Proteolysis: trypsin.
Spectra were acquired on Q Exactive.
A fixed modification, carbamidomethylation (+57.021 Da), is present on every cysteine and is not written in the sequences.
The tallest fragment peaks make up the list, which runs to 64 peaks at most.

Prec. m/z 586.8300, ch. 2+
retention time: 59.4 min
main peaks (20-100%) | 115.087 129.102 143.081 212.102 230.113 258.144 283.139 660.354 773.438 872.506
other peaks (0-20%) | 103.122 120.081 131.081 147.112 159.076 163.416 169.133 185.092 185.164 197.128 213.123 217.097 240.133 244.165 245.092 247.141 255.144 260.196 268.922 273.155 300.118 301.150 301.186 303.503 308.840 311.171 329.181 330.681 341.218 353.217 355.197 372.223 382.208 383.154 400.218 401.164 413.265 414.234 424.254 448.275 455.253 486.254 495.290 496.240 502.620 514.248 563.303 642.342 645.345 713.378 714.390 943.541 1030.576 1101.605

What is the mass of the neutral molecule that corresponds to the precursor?
Applying (m/z − 1.00728) × 2 yields 1171.645 Da.

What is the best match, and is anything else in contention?
AASAVLPDSTLK
ID confidence: 0.99
Next best: none in contention

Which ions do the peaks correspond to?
{"147.112": "y(1)", "260.196": "y(2)", "448.275": "y(4)", "563.303": "y(5)", "660.354": "y(6)", "330.681": "y(6) 2+", "773.438": "y(7)", "872.506": "y(8)", "943.541": "y(9)", "1030.576": "y(10)", "1101.605": "y(11)", "143.081": "b(2)", "230.113": "b(3)", "301.150": "b(4)", "400.218": "b(5)", "129.102": "y(1)-H2O", "642.342": "y(6)-H2O", "212.102": "b(3)-H2O", "283.139": "b(4)-H2O", "382.208": "b(5)-H2O", "495.290": "b(6)-H2O", "115.087": "a(2)", "273.155": "a(4)", "372.223": "a(5)", "131.081": "internal AS-CO", "159.076": "internal AS", "240.133": "internal SAV-H2O", "258.144": "internal SAV", "300.118": "internal PDS", "329.181": "internal ASAV", "401.164": "internal PDST", "514.248": "internal PDSTL"}

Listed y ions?
y1, y2, y4, y5, y6, y7, y8, y9, y10 and y11.